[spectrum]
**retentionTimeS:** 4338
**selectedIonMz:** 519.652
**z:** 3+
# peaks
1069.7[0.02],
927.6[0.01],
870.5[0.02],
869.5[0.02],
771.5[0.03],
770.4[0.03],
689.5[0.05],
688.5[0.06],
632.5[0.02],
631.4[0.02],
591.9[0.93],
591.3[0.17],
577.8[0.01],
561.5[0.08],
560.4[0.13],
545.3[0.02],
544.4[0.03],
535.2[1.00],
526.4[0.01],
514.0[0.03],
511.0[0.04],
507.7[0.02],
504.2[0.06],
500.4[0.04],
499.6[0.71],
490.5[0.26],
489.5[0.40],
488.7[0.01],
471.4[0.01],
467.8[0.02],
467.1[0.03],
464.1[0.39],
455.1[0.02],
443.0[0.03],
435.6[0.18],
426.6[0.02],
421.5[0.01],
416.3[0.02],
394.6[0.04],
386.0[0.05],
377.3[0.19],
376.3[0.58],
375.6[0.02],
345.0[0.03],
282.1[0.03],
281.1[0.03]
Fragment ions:
- 376.3: y1+
- 489.5: y2+
- 560.4: y3+
- 631.4: y4+
- 688.5: y5+
- 345.0: y5++
- 394.6: y6++
- 416.3: b2+
- 544.4: b3+
- 770.4: b5+
- 435.6: b6++
- 464.1: b7++
- 499.6: b8++
- 535.2: b9++
- 591.3: b10++
- 377.3: y1+ isotope
Candidates, best first: {"[+229.1629]-VSQPEVGAAIK[+229.1629]": "99%"}
Elemental formula: C64[13C]8H123N15[15N]2O20
Calculated monoisotopic mass: 1555.9339 Da
Bonds covered: 8 of 10
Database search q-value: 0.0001
Protein: Telomeric repeat-binding factor 2-interacting protein 1 (TERF2IP, Q9NYB0)
Organism: Homo sapiens
Neutral mass: 1555.934 Da

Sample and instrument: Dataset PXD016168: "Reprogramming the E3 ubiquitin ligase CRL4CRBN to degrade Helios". The sample was sourced from Homo sapiens. Conditions of this sample: run type: fraction series; strain: Jurkat; material: cells; health: T-cell acute lymphoblastic leukemia cell line; time: 4 hours; tmt channels: vehicle (DMSO) x3, ALV1 1 µM, ALV2 1 µM; fraction: 12. The digest was prepared with trypsin. Fragment spectra were generated by CID and measured on Orbitrap Fusion Lumos. MS2 resolution: low (0.5 m/z tolerance).